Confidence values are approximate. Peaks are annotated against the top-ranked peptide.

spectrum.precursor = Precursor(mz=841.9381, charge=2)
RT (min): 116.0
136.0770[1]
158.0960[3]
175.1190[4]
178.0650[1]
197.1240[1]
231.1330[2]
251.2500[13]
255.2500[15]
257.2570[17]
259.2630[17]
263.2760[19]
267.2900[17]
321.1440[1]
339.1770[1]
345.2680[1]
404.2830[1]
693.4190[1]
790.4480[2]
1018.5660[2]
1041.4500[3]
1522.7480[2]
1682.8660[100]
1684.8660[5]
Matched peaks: 175.1190: y1 | 404.2830: b1 | 1041.4500: b6 | 1682.8660: precursor
Assignment: (tmtpro)-VC(cam)C(cam)EGMLIQLR
Confidence: 0.90
Not ruled out: nothing close
Modified residues: a TMTpro tag on the N-terminus, carbamidomethylation on C2 and carbamidomethylation on C3 | Elemental formula: C64[13C]7H124N18[15N]2O20S3 | Mass error: -1.3 ppm | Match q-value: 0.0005 | Measured neutral mass: 1681.862 Da

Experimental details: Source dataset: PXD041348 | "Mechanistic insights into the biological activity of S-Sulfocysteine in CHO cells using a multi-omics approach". Organism of origin: Cricetulus griseus. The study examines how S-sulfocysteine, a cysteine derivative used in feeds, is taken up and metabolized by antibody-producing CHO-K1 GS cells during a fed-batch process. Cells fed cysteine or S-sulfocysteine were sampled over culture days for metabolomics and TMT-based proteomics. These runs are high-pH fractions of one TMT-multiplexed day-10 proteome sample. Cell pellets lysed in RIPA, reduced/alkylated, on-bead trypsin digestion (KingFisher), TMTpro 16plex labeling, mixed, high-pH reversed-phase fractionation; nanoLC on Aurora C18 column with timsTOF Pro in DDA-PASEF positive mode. Conditions of this sample: run type: fraction series; strain: CHO-K1 GS; material: cells; extract: tryptic peptides, high pH reversed-phase fraction; fraction: fraction 3. Proteins were proteolysed with trypsin. Note that the instrument was timsTOF Pro.